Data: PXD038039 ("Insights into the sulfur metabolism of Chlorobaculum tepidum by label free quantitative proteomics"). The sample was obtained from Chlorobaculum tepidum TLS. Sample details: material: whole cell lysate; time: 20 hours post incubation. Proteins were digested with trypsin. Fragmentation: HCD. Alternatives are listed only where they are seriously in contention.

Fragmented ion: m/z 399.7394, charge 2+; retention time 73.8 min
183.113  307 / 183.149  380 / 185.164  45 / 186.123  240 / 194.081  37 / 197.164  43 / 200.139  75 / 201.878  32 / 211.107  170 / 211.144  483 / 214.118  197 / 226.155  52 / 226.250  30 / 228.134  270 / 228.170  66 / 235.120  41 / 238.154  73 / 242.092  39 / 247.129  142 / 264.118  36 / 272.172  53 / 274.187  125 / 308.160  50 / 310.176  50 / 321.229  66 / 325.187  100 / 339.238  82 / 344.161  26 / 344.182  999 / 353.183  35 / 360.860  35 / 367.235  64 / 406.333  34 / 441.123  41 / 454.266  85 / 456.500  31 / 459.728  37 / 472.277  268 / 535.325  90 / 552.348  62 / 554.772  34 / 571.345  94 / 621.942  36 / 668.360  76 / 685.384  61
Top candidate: LNVKPLD [high]
Modified residues: none; Calculated monoisotopic mass: 797.4647 Da; Error: -0.6 ppm; Backbone bonds with an ion: 5 of 6; Protein's organism: Chlorobaculum tepidum; Peptide ends: one end was not made by the enzyme
Annotated peaks:
mz,ion
183.149,int PL-CO
186.123,int NV-CO
200.139,a2
211.107,b2-NH3
211.144,int PL
214.118,int NV
226.155,int KP
228.134,b2
228.170,int VK
247.129,y2
310.176,b3-NH3
339.238,int KPL
344.182,y3
454.266,y4-H2O
472.277,y4
535.325,b5-NH3
552.348,b5
571.345,y5
668.360,y6-NH3
685.384,y6